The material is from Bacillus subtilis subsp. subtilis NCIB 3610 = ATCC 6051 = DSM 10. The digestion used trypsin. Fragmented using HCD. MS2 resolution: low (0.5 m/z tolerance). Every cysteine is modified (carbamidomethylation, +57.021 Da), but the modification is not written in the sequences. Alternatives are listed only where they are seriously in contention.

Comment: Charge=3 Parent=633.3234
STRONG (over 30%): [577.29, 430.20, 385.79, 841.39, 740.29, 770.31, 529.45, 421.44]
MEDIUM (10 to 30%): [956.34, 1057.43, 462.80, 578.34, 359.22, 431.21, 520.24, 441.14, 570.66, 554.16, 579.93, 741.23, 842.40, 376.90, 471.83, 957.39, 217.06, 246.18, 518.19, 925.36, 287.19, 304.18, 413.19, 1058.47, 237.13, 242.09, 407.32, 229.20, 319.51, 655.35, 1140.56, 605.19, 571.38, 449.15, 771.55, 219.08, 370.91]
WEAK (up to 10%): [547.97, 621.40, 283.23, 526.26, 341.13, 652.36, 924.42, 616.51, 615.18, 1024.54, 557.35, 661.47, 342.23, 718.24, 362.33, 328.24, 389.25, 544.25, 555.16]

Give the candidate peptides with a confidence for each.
{"FRHLTDATDTYFAIAR": "almost certain"}

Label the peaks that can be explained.
246.18: y_2+ +AR; 359.22: y_3+ +I; 430.20: y_4+ +A; 577.29: y_5+ +F; 740.29: y_6+ +Y; 956.34: y_8+ +DT; 304.18: b_2+ +FR; 441.14: b_3+ +H; 554.16: b_4+ +L; 655.35: b_5+ +T; 328.24: b_5++; 385.79: b_6++ +D; 471.83: b_8++ +AT; 579.93: b_10++ +DT; 661.47: b_11++ +Y; 341.13: y_3-H2O+; 924.42: b_8-H2O+; 462.80: b_8-H2O++; 570.66: b_10-H2O++; 652.36: b_11-H2O++; 413.19: a_3+ or y_4-NH3+; 421.44: b_7++ or y_7++; 520.24: b_9-H2O++ or y_9-H2O++; 529.45: y_9++ or b_9++; 770.31: b_6+ or b_13++; 841.39: y_7+ or b_7+; 1057.43: y_9+ or b_9+; 431.21: y_4+ isotope; 555.16: b_4+ isotope; 578.34: y_5+ isotope; 741.23: y_6+ isotope; 957.39: y_8+ isotope

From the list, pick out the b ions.
b2, b3, b4, b5, b6, b8, b10 and b11.

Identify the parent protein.
5-methyltetrahydropteroyltriglutamate--homocysteine methyltransferase (metE, P80877), residues 85 to 100.

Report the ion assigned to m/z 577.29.
At m/z 577.29 the ion is y_5+, which denotes the last 5 residues (FAIAR), charge 1+.